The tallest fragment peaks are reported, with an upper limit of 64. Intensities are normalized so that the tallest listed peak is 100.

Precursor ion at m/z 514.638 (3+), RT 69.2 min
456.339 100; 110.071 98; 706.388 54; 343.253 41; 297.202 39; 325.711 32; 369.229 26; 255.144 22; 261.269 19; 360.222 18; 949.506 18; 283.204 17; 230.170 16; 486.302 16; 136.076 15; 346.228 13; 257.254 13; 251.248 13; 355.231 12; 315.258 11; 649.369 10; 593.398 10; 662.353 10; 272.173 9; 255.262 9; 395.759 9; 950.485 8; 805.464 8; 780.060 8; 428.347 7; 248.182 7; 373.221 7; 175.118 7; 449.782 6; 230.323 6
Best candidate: (+229.16)-ILHGSVGYLTPR [very high, 99%]
PTMs: a TMT 6/10/11-plex tag on the N-terminus
Formula: C68[13C]4H117N18[15N]O18
Backbone bonds with an ion: 11 of 11
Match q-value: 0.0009
From protein: Mediator of RNA polymerase II transcription subunit 1 (Med1, Q925J9)
Protein positions: 203-214
Measured neutral mass: 1540.892 Da
Annotation:
110.071: imm H
136.076: imm Y
175.118: y1+
230.170: intact tag
255.144: y2-NH3+
272.173: y2+
297.202: b3++
315.258: a1+
325.711: b4++
343.253: b1+
360.222: b5-H2O++
369.229: b5++
373.221: y3+
428.347: a2+
456.339: b2+
486.302: y4+
593.398: b3+
649.369: y5+
706.388: y6+
805.464: y7+
949.506: y9+

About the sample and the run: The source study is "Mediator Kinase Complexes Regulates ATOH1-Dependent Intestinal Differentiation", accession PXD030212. Source species: Mus musculus. The protease here was trypsin. Run on Orbitrap Exploris 480.